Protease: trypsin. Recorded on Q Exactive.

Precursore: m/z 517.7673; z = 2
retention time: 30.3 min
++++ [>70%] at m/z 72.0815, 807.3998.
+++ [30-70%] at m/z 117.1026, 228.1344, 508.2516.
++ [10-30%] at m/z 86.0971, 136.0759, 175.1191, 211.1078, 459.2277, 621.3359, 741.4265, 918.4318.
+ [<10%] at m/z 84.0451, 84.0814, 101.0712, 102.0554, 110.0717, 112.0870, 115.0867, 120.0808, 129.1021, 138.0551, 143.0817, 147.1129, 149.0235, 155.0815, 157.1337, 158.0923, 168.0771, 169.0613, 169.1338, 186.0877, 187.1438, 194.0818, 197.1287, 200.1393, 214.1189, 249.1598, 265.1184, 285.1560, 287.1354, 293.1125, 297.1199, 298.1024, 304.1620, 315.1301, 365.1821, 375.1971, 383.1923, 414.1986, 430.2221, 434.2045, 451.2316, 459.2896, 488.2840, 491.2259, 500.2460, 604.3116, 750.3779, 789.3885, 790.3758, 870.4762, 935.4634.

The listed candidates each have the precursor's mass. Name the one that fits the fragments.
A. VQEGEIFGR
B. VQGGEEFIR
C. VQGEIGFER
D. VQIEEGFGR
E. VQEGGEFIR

Pick C, VQGEIGFER.

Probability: 0.99
Peak labels: {"y7": 807.40, "immonium V": 72.08, "y4": 508.25, "b2": 228.13, "y8-H2O^2+": 459.23, "y5": 621.34, "b2-NH3": 211.11, "y1": 175.12, "immonium L/I": 86.10, "y8-NH3": 918.43, "y6": 750.38, "y8": 935.46, "a2": 200.14, "b3": 285.16, "y2": 304.16, "y3": 451.23, "immonium Q": 101.07, "internal QGE": 315.13, "internal QG": 186.09, "immonium E-H2O": 84.05, "y1-NH3": 158.09, "immonium E": 102.06, "y5-NH3": 604.31, "y4-NH3": 491.23, "b4": 414.20, "y7-NH3": 790.38, "y2-NH3": 287.14, "immonium R-NH3": 112.09, "immonium F": 120.08, "y3-NH3": 434.20, "y7-H2O": 789.39, "internal QGE-H2O": 297.12}